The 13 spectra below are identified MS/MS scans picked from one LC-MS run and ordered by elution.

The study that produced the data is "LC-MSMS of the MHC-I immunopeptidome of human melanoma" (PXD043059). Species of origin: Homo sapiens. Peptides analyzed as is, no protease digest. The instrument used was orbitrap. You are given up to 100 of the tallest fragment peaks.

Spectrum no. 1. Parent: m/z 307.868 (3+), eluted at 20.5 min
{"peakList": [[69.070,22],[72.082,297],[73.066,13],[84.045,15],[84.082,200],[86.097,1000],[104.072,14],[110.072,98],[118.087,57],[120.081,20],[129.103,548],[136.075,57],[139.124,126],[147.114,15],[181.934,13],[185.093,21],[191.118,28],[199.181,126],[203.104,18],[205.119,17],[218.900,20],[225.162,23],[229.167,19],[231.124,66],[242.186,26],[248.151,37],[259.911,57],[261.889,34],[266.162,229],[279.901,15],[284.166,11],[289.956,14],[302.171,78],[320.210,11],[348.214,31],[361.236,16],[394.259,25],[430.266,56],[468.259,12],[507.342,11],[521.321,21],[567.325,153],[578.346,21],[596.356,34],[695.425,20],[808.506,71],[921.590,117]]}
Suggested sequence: LIKHKPSV - confident
Elemental formula: C43H76N12O10 | Share of listed intensity explained: 67% | Neutral mass: 920.582 Da | Order taken from the database: none
What each peak is:
imm. L/I: 86.10
imm. V: 72.08
internal KH: 266.16
imm. K-NH3: 84.08
y5: 567.33
a2: 199.18
precursor: 921.59
imm. H: 110.07
y3: 302.17
y7: 808.51
y1: 118.09
y4: 430.27
y6++: 348.21
internal IK: 242.19
internal KHK: 394.26
internal PS: 185.09
y6: 695.43
y2: 205.12
y5++: 284.17
internal IKHK: 507.34

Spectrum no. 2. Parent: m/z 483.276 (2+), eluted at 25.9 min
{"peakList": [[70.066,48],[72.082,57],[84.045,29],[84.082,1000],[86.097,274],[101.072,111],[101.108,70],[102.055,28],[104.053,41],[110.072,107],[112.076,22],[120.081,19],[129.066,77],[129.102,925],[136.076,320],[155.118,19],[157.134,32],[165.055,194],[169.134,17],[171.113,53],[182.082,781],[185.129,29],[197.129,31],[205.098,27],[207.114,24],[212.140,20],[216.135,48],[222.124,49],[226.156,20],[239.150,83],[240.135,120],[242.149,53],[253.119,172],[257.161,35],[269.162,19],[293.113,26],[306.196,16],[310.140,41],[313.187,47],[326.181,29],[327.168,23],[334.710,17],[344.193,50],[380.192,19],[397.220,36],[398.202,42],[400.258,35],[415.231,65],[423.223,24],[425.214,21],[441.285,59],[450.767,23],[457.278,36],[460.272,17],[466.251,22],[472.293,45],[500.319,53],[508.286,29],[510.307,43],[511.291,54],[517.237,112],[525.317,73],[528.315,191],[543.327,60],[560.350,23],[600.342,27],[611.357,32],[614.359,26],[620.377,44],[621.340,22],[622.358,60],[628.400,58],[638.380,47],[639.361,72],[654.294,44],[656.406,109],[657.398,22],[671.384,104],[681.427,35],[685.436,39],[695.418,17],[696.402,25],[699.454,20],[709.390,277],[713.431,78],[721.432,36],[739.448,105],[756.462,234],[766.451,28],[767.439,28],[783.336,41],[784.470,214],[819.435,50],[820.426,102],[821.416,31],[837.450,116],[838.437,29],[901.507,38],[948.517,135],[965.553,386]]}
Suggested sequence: KQSKALGAY - confident
Elemental formula: C43H72N12O13 | Share of listed intensity explained: 52% | Neutral mass: 964.537 Da | Order taken from the database: none
What each peak is:
imm. K-NH3: 84.08
y1: 182.08
imm. Y: 136.08
y7: 709.39
imm. L/I: 86.10
b8: 784.47
y2: 253.12
b2-NH3: 240.14
y8: 837.45
imm. Q: 101.07
b6: 656.41
y8-NH3: 820.43
b2-H2O: 239.15
b7: 713.43
b5-H2O: 525.32
a1: 101.11
internal QSKA: 415.23
b5: 543.33
y6: 622.36
internal ALG: 242.15
b3: 344.19
y8-H2O: 819.44
internal ALGA: 313.19
b4: 472.29
y3: 310.14
a7: 685.44
b2: 257.16
internal SKAL: 400.26
b3-H2O: 326.18
imm. Q-NH3: 84.05
b8-NH3: 767.44
b7-NH3: 696.40
y4: 423.22
b3-NH3: 327.17
b7-H2O: 695.42

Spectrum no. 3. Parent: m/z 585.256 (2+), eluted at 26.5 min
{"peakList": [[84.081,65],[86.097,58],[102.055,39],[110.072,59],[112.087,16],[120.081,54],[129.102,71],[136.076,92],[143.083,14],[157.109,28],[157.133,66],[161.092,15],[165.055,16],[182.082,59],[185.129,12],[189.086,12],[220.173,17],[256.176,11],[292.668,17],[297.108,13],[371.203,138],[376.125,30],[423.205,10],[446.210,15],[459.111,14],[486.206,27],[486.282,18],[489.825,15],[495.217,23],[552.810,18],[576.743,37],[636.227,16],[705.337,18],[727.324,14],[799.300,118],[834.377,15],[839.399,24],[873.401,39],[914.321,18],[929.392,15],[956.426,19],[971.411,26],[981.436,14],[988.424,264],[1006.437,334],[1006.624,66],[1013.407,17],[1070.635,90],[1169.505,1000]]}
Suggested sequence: RVDGRGCEDY - confident
Elemental formula: C46H72N16O18S | Share of listed intensity explained: 61% | Neutral mass: 1168.497 Da | Order taken from the database: G4-R5, G6-E8
What each peak is:
precursor: 1169.51
b9: 988.42
b3: 371.20
y7: 799.30
imm. Y: 136.08
y1: 182.08
imm. E: 102.06
b8: 873.40
precursor-NH3++: 576.74
b9-NH3++: 486.21
b9-NH3: 971.41
y8: 914.32
y9: 1013.41
b5++: 292.67
imm. R-NH3: 112.09
b7-NH3: 727.32
y2: 297.11
b2: 256.18

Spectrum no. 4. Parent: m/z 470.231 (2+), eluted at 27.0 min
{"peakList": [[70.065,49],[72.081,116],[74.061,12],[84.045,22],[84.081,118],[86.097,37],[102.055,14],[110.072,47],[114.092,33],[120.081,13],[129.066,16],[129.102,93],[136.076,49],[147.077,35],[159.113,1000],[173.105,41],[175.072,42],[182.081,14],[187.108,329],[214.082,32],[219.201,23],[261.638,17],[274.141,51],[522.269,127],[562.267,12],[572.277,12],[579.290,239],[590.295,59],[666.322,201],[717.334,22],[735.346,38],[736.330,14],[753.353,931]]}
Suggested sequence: SVSSGPSRY - confident
Elemental formula: C39H62N12O15 | Share of listed intensity explained: 85% | Neutral mass: 938.447 Da | Order taken from the database: S1-V2, P6-R8
What each peak is:
a2: 159.11
y7: 753.35
b2: 187.11
y5: 579.29
y6: 666.32
y4: 522.27
imm. V: 72.08
b3: 274.14
imm. Y: 136.08
imm. P: 70.07
internal SS: 175.07
y7-H2O: 735.35
internal SS-CO: 147.08
y4++: 261.64
y7-NH3: 736.33
y1: 182.08
y5-NH3: 562.27

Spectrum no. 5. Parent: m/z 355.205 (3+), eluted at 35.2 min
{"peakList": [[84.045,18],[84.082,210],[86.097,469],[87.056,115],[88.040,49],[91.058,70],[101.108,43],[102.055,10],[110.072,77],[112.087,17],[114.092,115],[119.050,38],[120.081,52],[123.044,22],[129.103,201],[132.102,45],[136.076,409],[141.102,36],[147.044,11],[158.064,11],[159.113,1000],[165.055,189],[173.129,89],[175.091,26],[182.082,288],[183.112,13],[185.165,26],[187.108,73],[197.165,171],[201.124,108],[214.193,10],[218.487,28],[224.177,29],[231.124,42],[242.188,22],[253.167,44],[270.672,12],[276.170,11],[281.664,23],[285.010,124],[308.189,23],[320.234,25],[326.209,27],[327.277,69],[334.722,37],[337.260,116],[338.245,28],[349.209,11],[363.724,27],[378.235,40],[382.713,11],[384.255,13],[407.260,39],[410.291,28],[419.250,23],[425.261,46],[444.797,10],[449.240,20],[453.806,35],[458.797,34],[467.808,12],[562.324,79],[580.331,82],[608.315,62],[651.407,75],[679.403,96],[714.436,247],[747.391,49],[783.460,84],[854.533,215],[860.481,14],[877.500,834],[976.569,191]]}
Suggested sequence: SVLRNRGVY - confident
Elemental formula: C46H78N16O13 | Share of listed intensity explained: 52% | Neutral mass: 1062.593 Da | Order taken from the database: N5-R6
What each peak is:
a2: 159.11
y7: 877.50
imm. L/I: 86.10
imm. Y: 136.08
y1: 182.08
y8: 976.57
imm. N: 87.06
b7: 783.46
b2: 187.11
y5: 608.32
y6-NH3: 747.39
b6++: 363.72
imm. R-NH3: 112.09
y7-NH3: 860.48
y6++: 382.71

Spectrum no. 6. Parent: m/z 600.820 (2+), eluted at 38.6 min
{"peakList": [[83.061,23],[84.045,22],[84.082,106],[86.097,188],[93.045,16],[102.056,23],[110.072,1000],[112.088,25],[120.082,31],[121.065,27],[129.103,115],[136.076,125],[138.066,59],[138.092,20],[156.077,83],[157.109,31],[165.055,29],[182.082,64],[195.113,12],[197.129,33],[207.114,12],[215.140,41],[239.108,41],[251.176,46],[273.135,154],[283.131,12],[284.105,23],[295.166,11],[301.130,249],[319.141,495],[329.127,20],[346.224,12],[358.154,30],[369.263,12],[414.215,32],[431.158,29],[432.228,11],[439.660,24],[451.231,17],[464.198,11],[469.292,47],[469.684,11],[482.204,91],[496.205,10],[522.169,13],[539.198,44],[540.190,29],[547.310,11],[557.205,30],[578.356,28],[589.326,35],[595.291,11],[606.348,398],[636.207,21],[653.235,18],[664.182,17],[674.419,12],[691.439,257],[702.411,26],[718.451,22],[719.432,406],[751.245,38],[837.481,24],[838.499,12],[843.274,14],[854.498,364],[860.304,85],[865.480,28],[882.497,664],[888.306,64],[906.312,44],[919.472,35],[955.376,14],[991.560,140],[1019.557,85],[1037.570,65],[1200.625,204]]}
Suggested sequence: RQLAHIYHY - confident
Elemental formula: C56H81N17O13 | Share of listed intensity explained: 74% | Neutral mass: 1199.625 Da | Order taken from the database: R1-A4
What each peak is:
imm. H: 110.07
b7: 882.50
y2: 319.14
b6: 719.43
b5: 606.35
a7: 854.50
a6: 691.44
y2-H2O: 301.13
precursor: 1200.63
imm. L/I: 86.10
a8: 991.56
imm. Y: 136.08
y3: 482.20
b8: 1019.56
y1: 182.08
b4: 469.29
b5-NH3: 589.33
internal HIY: 414.22
a5: 578.36
b6-NH3: 702.41
imm. R-NH3: 112.09
imm. Q-NH3: 84.05
y4: 595.29
y3-H2O: 464.20
b5-NH3++: 295.17

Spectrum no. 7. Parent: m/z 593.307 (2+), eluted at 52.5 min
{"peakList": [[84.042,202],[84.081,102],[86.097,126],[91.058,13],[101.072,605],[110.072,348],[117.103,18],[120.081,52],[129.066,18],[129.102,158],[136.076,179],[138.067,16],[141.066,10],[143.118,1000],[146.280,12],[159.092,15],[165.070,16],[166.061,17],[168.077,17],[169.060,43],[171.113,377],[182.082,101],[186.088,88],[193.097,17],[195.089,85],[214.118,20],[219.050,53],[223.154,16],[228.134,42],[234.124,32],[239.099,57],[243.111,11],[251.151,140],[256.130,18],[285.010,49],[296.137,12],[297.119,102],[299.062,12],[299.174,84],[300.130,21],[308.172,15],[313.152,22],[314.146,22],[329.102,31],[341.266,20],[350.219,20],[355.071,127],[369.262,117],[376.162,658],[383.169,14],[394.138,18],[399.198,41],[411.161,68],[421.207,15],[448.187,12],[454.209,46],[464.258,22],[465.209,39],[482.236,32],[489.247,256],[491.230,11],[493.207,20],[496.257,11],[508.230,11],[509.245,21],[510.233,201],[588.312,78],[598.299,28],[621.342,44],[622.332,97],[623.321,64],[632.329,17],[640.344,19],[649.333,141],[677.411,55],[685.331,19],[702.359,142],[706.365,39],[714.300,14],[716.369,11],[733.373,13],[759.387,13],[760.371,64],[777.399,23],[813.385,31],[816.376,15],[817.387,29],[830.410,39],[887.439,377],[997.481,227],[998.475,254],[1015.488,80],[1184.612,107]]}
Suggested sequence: AVQGQNVLHGY - confident
Elemental formula: C52H80N16O16 | Share of listed intensity explained: 65% | Neutral mass: 1184.599 Da | Order taken from the database: A1-V2
What each peak is:
a2: 143.12
y3: 376.16
imm. Q: 101.07
y8: 887.44
b2: 171.11
imm. H: 110.07
y4: 489.25
y9-NH3: 998.48
imm. Y: 136.08
y6: 702.36
internal LH: 251.15
imm. L/I: 86.10
y1: 182.08
internal QG: 186.09
internal HG: 195.09
b3: 299.17
y9: 1015.49
y5: 588.31
y2: 239.10
internal VQ: 228.13
internal GQNV: 399.20
y7: 830.41
y7-NH3: 813.39
b6: 598.30
internal QGQ: 314.15
internal GQN: 300.13
internal NV: 214.12
internal VLH: 350.22
y6-NH3: 685.33
internal LH-CO: 223.15
internal LHG: 308.17
internal QN: 243.11

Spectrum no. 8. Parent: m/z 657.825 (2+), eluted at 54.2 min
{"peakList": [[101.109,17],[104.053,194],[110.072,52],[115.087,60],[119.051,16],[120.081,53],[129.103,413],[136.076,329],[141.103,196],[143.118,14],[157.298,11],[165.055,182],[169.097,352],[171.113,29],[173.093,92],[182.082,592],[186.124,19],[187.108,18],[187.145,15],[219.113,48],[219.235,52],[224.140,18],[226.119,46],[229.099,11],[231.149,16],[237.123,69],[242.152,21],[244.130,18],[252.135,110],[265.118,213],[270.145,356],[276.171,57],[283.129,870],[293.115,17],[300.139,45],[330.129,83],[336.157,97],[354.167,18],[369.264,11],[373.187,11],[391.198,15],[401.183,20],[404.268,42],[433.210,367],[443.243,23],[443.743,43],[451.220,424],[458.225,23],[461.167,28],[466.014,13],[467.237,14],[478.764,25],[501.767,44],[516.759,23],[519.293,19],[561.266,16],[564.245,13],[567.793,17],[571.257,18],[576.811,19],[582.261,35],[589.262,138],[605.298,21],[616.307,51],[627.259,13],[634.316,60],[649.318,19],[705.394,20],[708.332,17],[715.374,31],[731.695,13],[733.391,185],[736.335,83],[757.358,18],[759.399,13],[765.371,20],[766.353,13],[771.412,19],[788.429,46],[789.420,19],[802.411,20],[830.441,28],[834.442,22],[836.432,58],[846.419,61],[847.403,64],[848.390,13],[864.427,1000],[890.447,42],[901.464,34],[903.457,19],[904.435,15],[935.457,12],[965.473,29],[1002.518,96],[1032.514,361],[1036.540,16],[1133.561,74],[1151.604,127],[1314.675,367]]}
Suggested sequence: KFKDDVMPATY - confident
Elemental formula: C60H91N13O18S | Share of listed intensity explained: 71% | Neutral mass: 1313.635 Da | Order taken from the database: K1-F2
What each peak is:
b7: 864.43
y2: 283.13
y1: 182.08
y4: 451.22
y4-H2O: 433.21
b9: 1032.51
internal PAT: 270.15
internal PA: 169.10
imm. Y: 136.08
y2-H2O: 265.12
internal PA-CO: 141.10
imm. M: 104.05
b6: 733.39
internal PAT-H2O: 252.14
y3-H2O: 336.16
internal AT: 173.09
internal DDV: 330.13
b10: 1133.56
b7-NH3: 847.40
b7-H2O: 846.42
b5: 634.32
a7: 836.43
b2: 276.17
imm. F: 120.08
b5-H2O: 616.31
internal MPA: 300.14
b3: 404.27
y5: 582.26
b6-H2O: 715.37
internal KDDV: 458.23
b9++: 516.76
a6: 705.39
internal MPAT: 401.18
b4: 519.29
precursor-NH3++: 649.32
y3: 354.17
internal KD: 244.13
a1: 101.11
internal FKD: 391.20
y5-H2O: 564.25
internal MP: 229.10

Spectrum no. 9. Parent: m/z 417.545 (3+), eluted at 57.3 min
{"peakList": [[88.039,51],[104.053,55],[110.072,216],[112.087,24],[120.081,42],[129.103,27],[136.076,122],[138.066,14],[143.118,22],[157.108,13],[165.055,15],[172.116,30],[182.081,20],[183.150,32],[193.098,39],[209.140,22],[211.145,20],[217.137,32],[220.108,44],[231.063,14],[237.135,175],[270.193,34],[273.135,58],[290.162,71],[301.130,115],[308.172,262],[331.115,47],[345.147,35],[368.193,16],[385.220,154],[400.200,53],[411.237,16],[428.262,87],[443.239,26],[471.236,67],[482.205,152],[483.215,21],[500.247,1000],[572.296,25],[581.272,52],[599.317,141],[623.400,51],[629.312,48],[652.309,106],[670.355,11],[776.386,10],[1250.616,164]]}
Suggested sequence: RLDDVAVHYY - confident
Elemental formula: C57H83N15O17 | Share of listed intensity explained: 80% | Neutral mass: 1249.613 Da | Order taken from the database: R1-L2
What each peak is:
b4: 500.25
internal AVH: 308.17
imm. H: 110.07
internal VH: 237.14
precursor: 1250.62
b3: 385.22
y3: 482.21
b5: 599.32
imm. Y: 136.08
internal HY: 301.13
y5: 652.31
internal AVHY: 471.24
internal HY-CO: 273.14
internal VHY: 400.20
y4: 581.27
imm. D: 88.04
y2: 345.15
b2: 270.19
imm. R-NH3: 112.09
internal VH-CO: 209.14
b4-NH3: 483.22
y1: 182.08
b3-NH3: 368.19
internal DD: 231.06
b6: 670.36

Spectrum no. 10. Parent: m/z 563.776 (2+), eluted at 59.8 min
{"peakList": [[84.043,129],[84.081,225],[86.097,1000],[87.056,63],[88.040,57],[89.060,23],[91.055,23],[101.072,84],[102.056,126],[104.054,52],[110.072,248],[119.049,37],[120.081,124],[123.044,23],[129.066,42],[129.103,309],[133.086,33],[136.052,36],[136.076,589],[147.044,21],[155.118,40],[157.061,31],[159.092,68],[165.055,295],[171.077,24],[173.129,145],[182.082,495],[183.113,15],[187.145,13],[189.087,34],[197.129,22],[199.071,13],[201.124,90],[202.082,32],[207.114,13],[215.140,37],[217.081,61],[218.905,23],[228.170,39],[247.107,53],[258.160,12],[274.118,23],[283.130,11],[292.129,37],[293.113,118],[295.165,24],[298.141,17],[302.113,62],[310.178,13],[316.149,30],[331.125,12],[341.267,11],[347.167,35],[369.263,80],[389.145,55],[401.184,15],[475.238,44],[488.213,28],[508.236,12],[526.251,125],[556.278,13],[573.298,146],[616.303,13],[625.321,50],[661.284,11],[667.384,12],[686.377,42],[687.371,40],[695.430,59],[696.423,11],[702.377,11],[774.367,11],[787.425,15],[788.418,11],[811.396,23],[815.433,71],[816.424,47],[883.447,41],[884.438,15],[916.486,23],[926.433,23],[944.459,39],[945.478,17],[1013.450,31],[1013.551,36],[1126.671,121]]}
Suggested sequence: LSDWVKSEY - confident
Elemental formula: C52H75N11O17 | Share of listed intensity explained: 56% | Neutral mass: 1125.537 Da | Order taken from the database: K6-S7
What each peak is:
imm. L/I: 86.10
imm. Y: 136.08
y1: 182.08
imm. K-NH3: 84.08
a2: 173.13
imm. E: 102.06
y4: 526.25
y2-H2O: 293.11
b2: 201.12
imm. W: 159.09
internal DW: 302.11
internal SE: 217.08
imm. D: 88.04
internal SDW: 389.15
y5: 625.32
b7: 816.42
internal VK: 228.17
internal SE-CO: 189.09
y8: 1013.45
b3: 316.15
internal SDWV: 488.21
internal DW-CO: 274.12
y7: 926.43
y6: 811.40
b3-H2O: 298.14
b8: 945.48
internal DWV: 401.18
b2-H2O: 183.11
internal SE-H2O: 199.07
y4-H2O: 508.24

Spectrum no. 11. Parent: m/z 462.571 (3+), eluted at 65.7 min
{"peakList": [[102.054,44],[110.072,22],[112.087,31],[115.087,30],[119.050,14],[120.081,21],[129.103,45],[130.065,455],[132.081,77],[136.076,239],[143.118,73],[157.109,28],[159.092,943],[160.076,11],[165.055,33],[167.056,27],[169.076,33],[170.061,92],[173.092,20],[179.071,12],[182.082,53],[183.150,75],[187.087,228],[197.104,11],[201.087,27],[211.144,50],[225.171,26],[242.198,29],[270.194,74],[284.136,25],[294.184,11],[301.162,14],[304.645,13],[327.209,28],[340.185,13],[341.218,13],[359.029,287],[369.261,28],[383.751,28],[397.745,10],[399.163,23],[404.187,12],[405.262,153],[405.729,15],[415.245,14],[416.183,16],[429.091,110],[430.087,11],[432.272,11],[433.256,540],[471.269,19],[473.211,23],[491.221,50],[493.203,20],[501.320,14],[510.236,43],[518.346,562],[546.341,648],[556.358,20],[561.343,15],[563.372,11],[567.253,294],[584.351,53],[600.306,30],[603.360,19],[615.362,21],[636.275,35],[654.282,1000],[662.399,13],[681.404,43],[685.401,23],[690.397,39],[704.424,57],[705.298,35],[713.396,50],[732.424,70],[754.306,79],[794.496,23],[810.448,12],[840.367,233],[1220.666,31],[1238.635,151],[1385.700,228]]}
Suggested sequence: RLYIWSGRDGY - confident
Elemental formula: C64H92N18O17 | Share of listed intensity explained: 65% | Neutral mass: 1384.691 Da | Order taken from the database: R1-L2, R8-G10
What each peak is:
y6: 654.28
imm. W: 159.09
b4: 546.34
a4: 518.35
b3: 433.26
y5: 567.25
imm. Y: 136.08
y7: 840.37
precursor: 1385.70
a3: 405.26
b2: 270.19
b5: 732.42
a5: 704.42
y1: 182.08
y4: 510.24
y6-H2O: 636.28
imm. R-NH3: 112.09
a2: 242.20
y4-NH3: 493.20
internal SGR: 301.16
b3-H2O: 415.25

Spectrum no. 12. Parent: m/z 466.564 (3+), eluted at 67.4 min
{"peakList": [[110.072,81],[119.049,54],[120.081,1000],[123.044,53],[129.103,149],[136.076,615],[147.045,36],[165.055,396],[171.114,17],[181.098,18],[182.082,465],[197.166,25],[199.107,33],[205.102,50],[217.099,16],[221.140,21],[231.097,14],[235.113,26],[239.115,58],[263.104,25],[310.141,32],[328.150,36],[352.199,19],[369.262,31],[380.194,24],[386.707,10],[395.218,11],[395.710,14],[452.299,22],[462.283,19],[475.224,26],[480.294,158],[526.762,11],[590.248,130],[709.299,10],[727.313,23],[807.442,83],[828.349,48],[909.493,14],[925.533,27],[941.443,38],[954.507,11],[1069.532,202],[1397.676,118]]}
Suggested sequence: KITHPTEFDFY - confident
Elemental formula: C67H92N14O19 | Share of listed intensity explained: 75% | Neutral mass: 1396.670 Da | Order taken from the database: K1-H4, P5-E7
What each peak is:
imm. F: 120.08
imm. Y: 136.08
y1: 182.08
b9: 1069.53
b4: 480.29
internal PTEFD: 590.25
precursor: 1397.68
b7: 807.44
imm. H: 110.07
internal TH: 239.12
internal PTE: 328.15
internal PT: 199.11
internal PTE-H2O: 310.14
internal FD: 263.10
a4: 452.30
b4-H2O: 462.28
internal ITH: 352.20
internal PT-H2O: 181.10
internal PT-CO: 171.11
internal TE: 231.10
b7-NH3++: 395.71
b9-NH3++: 526.76
b7-H2O++: 395.22
b8: 954.51

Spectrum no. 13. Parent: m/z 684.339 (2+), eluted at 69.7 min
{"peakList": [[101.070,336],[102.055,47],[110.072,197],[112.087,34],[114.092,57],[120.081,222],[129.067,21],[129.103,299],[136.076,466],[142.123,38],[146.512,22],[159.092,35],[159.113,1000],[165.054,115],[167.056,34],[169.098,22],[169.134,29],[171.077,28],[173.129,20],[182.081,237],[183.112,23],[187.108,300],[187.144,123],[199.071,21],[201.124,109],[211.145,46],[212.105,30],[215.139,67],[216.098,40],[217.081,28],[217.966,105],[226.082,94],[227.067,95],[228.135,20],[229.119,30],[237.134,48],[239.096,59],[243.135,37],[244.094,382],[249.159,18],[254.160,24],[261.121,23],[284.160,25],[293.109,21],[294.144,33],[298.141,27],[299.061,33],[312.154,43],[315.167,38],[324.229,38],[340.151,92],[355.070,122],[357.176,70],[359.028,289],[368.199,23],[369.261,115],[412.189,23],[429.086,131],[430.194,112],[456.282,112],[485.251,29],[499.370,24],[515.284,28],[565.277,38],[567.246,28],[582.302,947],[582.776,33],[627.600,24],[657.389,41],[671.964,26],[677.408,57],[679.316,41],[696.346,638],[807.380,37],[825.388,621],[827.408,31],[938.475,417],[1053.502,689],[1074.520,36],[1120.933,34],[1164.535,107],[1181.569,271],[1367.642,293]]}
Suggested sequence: SVQDLENPRFY - confident
Elemental formula: C61H90N16O20 | Share of listed intensity explained: 69% | Neutral mass: 1366.663 Da | Order taken from the database: S1-V2, R9-F10
What each peak is:
a2: 159.11
y4: 582.30
y8: 1053.50
y5: 696.35
y6: 825.39
imm. Y: 136.08
y7: 938.48
internal QD: 244.09
imm. Q: 101.07
b2: 187.11
y9: 1181.57
y1: 182.08
imm. F: 120.08
b4: 430.19
internal DL-CO: 201.12
y9-NH3: 1164.54
internal QDL: 357.18
internal LE-CO: 215.14
imm. E: 102.06
y5-NH3: 679.32
internal QD-CO: 216.10
b3: 315.17
y4-NH3: 565.28
y6-H2O: 807.38
internal LE: 243.14
imm. R-NH3: 112.09
y9-NH3++: 582.78
internal NP: 212.11
internal DL: 229.12
y3: 485.25
b3-NH3: 298.14
internal PR: 254.16
b2-H2O: 169.10
internal VQ: 228.14